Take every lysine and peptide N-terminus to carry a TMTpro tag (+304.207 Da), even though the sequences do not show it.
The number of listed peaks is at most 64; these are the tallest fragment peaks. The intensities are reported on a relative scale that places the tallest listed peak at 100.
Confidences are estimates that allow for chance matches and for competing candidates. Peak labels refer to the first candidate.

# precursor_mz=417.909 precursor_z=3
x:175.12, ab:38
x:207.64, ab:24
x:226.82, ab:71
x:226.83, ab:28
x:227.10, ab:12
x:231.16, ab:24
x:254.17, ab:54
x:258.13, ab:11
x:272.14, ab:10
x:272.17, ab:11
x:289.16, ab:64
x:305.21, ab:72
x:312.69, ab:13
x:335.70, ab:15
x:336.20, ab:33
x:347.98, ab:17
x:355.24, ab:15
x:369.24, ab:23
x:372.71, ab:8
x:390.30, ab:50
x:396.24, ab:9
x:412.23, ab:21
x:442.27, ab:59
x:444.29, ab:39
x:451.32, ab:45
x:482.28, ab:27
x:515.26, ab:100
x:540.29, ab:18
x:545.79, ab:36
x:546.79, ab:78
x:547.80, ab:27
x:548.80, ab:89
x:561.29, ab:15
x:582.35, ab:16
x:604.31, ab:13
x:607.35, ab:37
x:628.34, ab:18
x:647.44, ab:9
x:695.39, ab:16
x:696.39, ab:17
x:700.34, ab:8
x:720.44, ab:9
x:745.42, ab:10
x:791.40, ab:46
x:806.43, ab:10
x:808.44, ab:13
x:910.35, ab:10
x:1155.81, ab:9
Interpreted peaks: y1 +R at 175.12; y2 +N at 289.16; y4 +PE at 515.26; y4^2 at 258.13; y5 +L at 628.34; y6 +Y at 791.40; b1^2 +R at 231.16; b2^2 +Y at 312.69; b3^2 +L at 369.24; b5^2 +PE at 482.28; y2-NH3 at 272.14; b2-NH3 at 607.35; b3-NH3 at 720.44; precursor-NH3^3 at 412.23; intact tag at 305.21
Candidate peptides:
1) RYLPENR | 0.98
Modified residues: only the fixed ones | Explained intensity: 37% | Observed mass: 1250.705 Da | Stretches of unproven order: P4-E5

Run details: The digest was prepared with trypsin. The mass spectrometer used for acquisition was Orbitrap Fusion Lumos.